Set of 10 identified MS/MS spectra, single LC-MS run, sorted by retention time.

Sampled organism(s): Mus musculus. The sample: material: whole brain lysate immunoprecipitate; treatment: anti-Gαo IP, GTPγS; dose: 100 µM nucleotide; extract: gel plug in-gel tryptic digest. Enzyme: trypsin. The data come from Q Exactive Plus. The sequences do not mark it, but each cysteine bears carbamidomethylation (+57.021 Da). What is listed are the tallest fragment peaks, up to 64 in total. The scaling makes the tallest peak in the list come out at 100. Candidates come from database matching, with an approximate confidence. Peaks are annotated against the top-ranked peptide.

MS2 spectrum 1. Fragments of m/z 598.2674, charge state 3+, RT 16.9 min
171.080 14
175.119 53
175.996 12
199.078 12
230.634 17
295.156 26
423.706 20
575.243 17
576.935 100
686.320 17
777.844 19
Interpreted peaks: 175.119 [y1], 230.634 [y3++], 295.156 [y4++], 423.706 [y6++], 576.935 [precursor-CH4SO+++], 686.320 [y10-NH3++]
Candidate sequences:
1. M(+15.99)EQERQEQEERER - fairly confident, 90%
Chemical formula: C68H113N25O30S | Theoretical neutral mass: 1791.7806 Da | Precursor mass error: -0.1 ppm | Taxon: Mus musculus

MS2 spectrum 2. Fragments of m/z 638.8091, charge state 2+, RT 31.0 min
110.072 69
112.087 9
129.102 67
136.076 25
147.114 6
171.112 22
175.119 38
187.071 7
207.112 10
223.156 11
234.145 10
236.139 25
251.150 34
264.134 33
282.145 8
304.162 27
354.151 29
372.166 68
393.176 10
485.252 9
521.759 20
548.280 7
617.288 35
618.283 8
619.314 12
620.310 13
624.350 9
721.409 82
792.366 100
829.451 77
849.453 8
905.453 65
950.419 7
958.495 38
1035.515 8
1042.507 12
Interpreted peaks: 110.072 [immonium H], 112.087 [immonium R-NH3], 136.076 [immonium Y], 175.119 [y1], 207.112 [a2], 223.156 [HL-CO internal], 251.150 [HL internal], 304.162 [y2], 372.166 [b3], 485.252 [b4], 521.759 [y8++], 792.366 [y6], 905.453 [y7], 1042.507 [y8]
Candidate sequences:
1. AYHLACKEER - confident, 99%
Chemical formula: C54H85N17O17S | Theoretical neutral mass: 1275.6030 Da | Precursor mass error: +0.5 ppm | Taxon: Mus musculus

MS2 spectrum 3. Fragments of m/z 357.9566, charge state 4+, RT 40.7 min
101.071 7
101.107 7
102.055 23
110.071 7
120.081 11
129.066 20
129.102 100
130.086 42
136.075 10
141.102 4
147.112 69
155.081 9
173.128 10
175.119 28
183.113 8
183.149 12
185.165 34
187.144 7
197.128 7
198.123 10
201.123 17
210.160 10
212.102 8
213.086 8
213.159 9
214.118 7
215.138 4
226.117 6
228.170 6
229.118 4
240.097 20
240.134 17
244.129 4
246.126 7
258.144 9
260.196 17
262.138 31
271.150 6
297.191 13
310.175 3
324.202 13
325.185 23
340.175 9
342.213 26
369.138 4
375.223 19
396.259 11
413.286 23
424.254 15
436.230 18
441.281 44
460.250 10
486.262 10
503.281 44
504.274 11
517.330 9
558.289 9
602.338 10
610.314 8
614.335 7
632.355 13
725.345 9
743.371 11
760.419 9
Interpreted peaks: 101.071 [immonium Q], 101.107 [a1], 102.055 [immonium E], 129.102 [y1-H2O], 130.086 [y1-NH3], 147.112 [y1], 210.160 [b2-H2O], 228.170 [b2], 244.129 [y2-H2O], 262.138 [y2], 324.202 [b3-H2O], 325.185 [b3-NH3], 342.213 [b3], 375.223 [y3], 413.286 [a4], 424.254 [b4-NH3], 436.230 [y7-H2O++], 441.281 [b4], 632.355 [y5], 760.419 [y6]
Candidate sequences:
1. KVNVVEQEKIDK - confident, 99%
Chemical formula: C62H109N17O21 | Theoretical neutral mass: 1427.7984 Da | Precursor mass error: -0.8 ppm

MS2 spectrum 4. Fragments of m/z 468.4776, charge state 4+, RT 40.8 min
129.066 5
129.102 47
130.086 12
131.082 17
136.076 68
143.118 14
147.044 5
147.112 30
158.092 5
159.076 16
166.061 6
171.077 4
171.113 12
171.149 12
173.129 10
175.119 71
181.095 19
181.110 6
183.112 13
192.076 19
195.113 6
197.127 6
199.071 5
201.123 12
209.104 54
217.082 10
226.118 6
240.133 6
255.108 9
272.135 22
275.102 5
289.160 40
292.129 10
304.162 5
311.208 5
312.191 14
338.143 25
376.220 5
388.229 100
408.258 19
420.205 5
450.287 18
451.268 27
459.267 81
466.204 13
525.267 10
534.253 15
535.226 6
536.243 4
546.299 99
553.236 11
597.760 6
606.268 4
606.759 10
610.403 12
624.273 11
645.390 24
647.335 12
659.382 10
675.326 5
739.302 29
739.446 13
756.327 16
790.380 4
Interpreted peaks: 131.082 [SA-CO internal], 143.118 [AV-CO internal], 158.092 [y1-NH3], 159.076 [SA internal], 171.113 [AV internal], 173.129 [LS-CO internal], 175.119 [y1], 181.110 [a2], 183.112 [LS-H2O internal], 199.071 [ES-H2O internal], 201.123 [LS internal], 209.104 [b2], 217.082 [ES internal], 272.135 [y2-NH3], 289.160 [y2], 338.143 [b3], 388.229 [y3], 459.267 [y4], 466.204 [b4], 535.226 [b5-H2O], 546.299 [y5], 553.236 [b5], 606.268 [b6-H2O], 606.759 [b11++], 624.273 [b6], 659.382 [y6], 739.302 [b7]
Candidate sequences:
1. AHEQSADKESELSAVNR - confident, 99%
Chemical formula: C75H123N25O31 | Theoretical neutral mass: 1869.8817 Da | Precursor mass error: -0.2 ppm | Taxon: Mus musculus

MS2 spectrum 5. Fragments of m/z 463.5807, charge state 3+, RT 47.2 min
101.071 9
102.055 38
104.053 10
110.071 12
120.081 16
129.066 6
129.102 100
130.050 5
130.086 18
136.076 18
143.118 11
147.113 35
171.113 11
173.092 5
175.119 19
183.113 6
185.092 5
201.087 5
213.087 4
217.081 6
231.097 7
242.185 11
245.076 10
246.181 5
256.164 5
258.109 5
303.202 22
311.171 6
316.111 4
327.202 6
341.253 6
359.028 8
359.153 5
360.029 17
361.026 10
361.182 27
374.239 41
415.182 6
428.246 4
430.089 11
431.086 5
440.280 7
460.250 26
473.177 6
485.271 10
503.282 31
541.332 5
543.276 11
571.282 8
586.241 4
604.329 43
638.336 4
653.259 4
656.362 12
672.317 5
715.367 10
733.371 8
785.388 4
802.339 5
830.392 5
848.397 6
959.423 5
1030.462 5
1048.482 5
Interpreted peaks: 102.055 [immonium E], 129.102 [y1-H2O], 130.086 [y1-NH3], 147.113 [y1], 242.185 [b2], 246.181 [y2], 258.109 [EAG internal], 303.202 [y3], 316.111 [AED internal], 341.253 [b3], 359.153 [TEAG internal], 374.239 [y4], 415.182 [VAED internal], 485.271 [y5-H2O], 503.282 [y5], 541.332 [b5], 604.329 [y6], 656.362 [b6], 715.367 [y7-H2O], 733.371 [y7], 830.392 [y8-H2O], 848.397 [y8], 959.423 [y9-H2O], 1030.462 [y10-H2O], 1048.482 [y10]
Candidate sequences:
1. IKVAEDETEAGVK - confident, 99%
Chemical formula: C59H101N15O23 | Theoretical neutral mass: 1387.7195 Da | Precursor mass error: +0.6 ppm | Taxon: Mus musculus

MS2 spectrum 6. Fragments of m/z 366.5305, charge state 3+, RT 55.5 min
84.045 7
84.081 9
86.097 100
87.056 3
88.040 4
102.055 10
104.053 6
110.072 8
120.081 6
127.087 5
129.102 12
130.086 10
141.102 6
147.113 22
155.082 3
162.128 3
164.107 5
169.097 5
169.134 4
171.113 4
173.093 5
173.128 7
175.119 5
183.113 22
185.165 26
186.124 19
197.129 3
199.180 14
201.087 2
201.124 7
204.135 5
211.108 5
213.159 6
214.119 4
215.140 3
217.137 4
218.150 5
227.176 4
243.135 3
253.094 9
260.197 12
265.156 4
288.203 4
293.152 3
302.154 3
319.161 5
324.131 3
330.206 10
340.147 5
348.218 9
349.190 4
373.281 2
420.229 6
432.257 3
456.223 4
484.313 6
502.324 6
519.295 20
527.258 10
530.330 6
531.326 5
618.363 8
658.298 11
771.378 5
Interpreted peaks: 84.081 [immonium K-NH3], 86.097 [immonium L/I], 87.056 [a1], 88.040 [immonium D], 104.053 [immonium M], 110.072 [immonium H], 129.102 [y1-H2O], 130.086 [y1-NH3], 147.113 [y1], 186.124 [a2], 204.135 [y2], 214.119 [b2], 319.161 [y3], 324.131 [AHD internal], 456.223 [y4], 527.258 [y5], 658.298 [y6], 771.378 [y7]
Candidate sequences:
1. NVILMAHDGK - confident, 99%
Chemical formula: C47H80N14O14S | Theoretical neutral mass: 1096.5699 Da | Precursor mass error: -0.2 ppm | Taxon: Mus musculus

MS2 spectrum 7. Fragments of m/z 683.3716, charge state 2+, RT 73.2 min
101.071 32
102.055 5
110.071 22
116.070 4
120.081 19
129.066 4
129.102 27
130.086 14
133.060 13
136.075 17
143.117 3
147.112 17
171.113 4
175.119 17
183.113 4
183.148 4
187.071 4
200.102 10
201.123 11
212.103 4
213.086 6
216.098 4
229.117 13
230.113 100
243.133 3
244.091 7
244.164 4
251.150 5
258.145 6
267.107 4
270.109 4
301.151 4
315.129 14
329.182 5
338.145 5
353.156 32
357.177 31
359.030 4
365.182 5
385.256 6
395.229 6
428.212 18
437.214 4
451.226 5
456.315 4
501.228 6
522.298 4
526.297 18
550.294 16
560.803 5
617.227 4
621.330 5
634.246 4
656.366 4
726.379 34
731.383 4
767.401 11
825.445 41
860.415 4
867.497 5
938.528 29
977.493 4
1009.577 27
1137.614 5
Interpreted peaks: 101.071 [immonium Q], 102.055 [immonium E], 110.071 [immonium H], 129.102 [y1-H2O], 130.086 [y1-NH3], 147.112 [y1], 201.123 [a2], 229.117 [b2], 258.145 [y2-H2O], 315.129 [DQA internal], 329.182 [a3], 338.145 [AEH internal], 357.177 [b3], 428.212 [b4], 437.214 [VAEH internal], 451.226 [AEHI internal], 526.297 [y4], 560.803 [y10-NH3++], 726.379 [y6], 825.445 [y7], 938.528 [y8], 977.493 [b9], 1009.577 [y9], 1137.614 [y10]
Candidate sequences:
1. LDQALVAEHIEK - confident, 99%
Chemical formula: C60H100N16O20 | Theoretical neutral mass: 1364.7300 Da | Precursor mass error: -1.0 ppm | Taxon: Mus musculus

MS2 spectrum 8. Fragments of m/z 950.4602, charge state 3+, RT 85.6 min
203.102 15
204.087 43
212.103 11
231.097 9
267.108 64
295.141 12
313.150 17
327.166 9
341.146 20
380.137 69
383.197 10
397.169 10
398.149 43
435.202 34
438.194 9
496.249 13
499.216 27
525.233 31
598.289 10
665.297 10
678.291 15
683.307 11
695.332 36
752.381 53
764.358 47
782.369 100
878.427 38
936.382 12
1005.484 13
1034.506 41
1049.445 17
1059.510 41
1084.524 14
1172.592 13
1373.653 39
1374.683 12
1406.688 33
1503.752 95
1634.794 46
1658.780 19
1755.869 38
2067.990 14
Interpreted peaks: 212.103 [PN internal], 267.108 [y5-NH3++], 295.141 [PNT-H2O internal], 313.150 [PNT internal], 341.146 [PDQ internal], 397.169 [b4], 435.202 [y4], 499.216 [PDQSA internal], 525.233 [b5], 665.297 [b7-H2O], 678.291 [y7], 683.307 [b7], 764.358 [b8-H2O], 782.369 [b8], 878.427 [y17++], 936.382 [y9], 1034.506 [y20++], 1049.445 [y10], 1373.653 [y13], 1658.780 [y16], 1755.869 [y17], 2067.990 [y20]
Candidate sequences:
1. SPPDQSAVPNTPPSTPVKLEEAGDGCAK - fairly confident, 90%
Chemical formula: C120H193N33O45S | Theoretical neutral mass: 2848.3549 Da | Precursor mass error: +1.4 ppm

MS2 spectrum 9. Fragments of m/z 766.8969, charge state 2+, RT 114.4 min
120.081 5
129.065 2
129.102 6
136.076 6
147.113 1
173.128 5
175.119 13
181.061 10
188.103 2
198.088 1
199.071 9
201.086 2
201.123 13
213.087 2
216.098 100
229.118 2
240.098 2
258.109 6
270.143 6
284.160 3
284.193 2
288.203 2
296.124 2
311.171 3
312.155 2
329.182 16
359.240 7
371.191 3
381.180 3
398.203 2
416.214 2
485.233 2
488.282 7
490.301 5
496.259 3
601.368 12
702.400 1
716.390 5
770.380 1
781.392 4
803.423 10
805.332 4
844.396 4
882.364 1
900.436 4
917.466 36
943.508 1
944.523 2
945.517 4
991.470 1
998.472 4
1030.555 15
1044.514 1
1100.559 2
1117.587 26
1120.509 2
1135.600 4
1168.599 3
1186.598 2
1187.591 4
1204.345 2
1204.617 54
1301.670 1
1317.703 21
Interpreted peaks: 173.128 [IS-CO internal], 175.119 [y1], 188.103 [a2], 198.088 [b2-H2O], 199.071 [b2-NH3], 201.086 [EA internal], 201.123 [IS internal], 216.098 [b2], 229.118 [DI internal], 288.203 [y2], 311.171 [b3-H2O], 312.155 [b3-NH3], 329.182 [b3], 359.240 [y3], 398.203 [b4-H2O], 416.214 [b4], 485.233 [b5-H2O], 488.282 [y4], 601.368 [y5], 716.390 [y6], 803.423 [y7], 900.436 [y8-NH3], 917.466 [y8], 1030.555 [y9], 1100.559 [y10-NH3], 1117.587 [y10], 1186.598 [y11-H2O], 1187.591 [y11-NH3], 1204.617 [y11], 1317.703 [y12]
Candidate sequences:
1. SQISSINSDIEALR - confident, 99%
Chemical formula: C63H109N19O25 | Theoretical neutral mass: 1531.7842 Da | Precursor mass error: -3.2 ppm | Taxon: Mus musculus

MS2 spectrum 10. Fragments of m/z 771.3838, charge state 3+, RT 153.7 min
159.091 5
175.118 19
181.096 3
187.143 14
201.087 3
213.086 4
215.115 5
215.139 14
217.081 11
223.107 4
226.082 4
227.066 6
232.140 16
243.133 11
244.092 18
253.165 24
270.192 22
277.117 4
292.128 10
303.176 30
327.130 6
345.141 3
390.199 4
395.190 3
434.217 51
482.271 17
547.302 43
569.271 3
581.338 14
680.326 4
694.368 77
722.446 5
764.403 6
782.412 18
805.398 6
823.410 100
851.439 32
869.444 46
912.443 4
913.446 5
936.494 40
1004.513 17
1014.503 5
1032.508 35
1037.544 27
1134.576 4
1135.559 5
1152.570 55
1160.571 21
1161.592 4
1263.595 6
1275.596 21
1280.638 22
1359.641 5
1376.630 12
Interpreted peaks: 175.118 [y1], 187.143 [TL-CO internal], 213.086 [PD internal], 215.115 [y2-NH3], 215.139 [TL internal], 217.081 [DT internal], 232.140 [y2], 243.133 [LE internal], 244.092 [QD internal], 253.165 [b2-NH3], 270.192 [b2], 277.117 [EF internal], 292.128 [YQ internal], 303.176 [y3], 327.130 [QDT-H2O internal], 345.141 [QDT internal], 390.199 [LEF internal], 434.217 [y4], 482.271 [b4], 547.302 [y5], 581.338 [b5], 694.368 [y6], 764.403 [b7-H2O], 782.412 [b7], 805.398 [y7-H2O], 823.410 [y7], 851.439 [b8-H2O], 869.444 [b8], 936.494 [y8], 1004.513 [a9], 1014.503 [b9-H2O], 1032.508 [b9], 1037.544 [y9], 1152.570 [y10], 1160.571 [b10], 1263.595 [y11-NH3], 1275.596 [b11], 1280.638 [y11], 1376.630 [b12]
Candidate sequences:
1. LRPDVNSSYQDTLEFLMAGR - confident, 99%
Chemical formula: C100H158N28O33S | Theoretical neutral mass: 2311.1267 Da | Precursor mass error: +1.2 ppm | Taxon: Mus musculus